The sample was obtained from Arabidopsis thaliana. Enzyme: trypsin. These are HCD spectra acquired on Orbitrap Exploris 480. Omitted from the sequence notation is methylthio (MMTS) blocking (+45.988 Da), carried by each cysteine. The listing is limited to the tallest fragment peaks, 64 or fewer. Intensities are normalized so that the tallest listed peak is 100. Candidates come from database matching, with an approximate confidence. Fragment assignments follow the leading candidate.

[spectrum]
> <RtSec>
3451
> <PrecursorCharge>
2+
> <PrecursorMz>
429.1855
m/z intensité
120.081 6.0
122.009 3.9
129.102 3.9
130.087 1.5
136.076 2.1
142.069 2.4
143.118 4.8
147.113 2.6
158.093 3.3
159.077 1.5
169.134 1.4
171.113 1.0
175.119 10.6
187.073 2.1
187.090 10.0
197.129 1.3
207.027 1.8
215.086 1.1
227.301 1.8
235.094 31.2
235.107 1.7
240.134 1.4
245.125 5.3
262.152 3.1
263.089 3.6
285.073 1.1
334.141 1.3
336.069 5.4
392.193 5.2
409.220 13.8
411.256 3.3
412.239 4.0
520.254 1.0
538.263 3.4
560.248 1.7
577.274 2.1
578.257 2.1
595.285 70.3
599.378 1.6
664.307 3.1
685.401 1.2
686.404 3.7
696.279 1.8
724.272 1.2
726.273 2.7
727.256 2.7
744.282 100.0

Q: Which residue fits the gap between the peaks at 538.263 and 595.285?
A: The spacing comes out at 57.022. That corresponds to glycine (G), residue mass 57.021.

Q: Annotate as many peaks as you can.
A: {"y1": 175.119, "y2": 262.152, "y3": 409.220, "y4": 538.263, "y5": 595.285, "y6": 744.282, "b2": 263.089, "y1-NH3": 158.093, "y2-NH3": 245.125, "y3-NH3": 392.193, "y4-H2O": 520.254, "y5-H2O": 577.274, "y5-NH3": 578.257, "y6-H2O": 726.273, "y6-NH3": 727.256, "a2": 235.094, "int(GE-CO)": 159.077, "int(GE)": 187.073, "int(CG)": 207.027, "int(FS)": 235.107, "int(GEF)": 334.141, "int(CGE)": 336.069, "F immonium": 120.081}

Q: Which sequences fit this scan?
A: ICGEFSR - very high

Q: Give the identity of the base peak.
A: Ion y6 is the peak at m/z 744.282: the last 6 residues (CGEFSR), charge 1+.

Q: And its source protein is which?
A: Anamorsin homolog (At5g18400, Q8L7Z3), residues 77 to 83; number of other genes with the same peptide: 1.

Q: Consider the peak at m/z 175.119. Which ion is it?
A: The annotation at m/z 175.119 is y1, which stands for the last residue (R), charge 1+.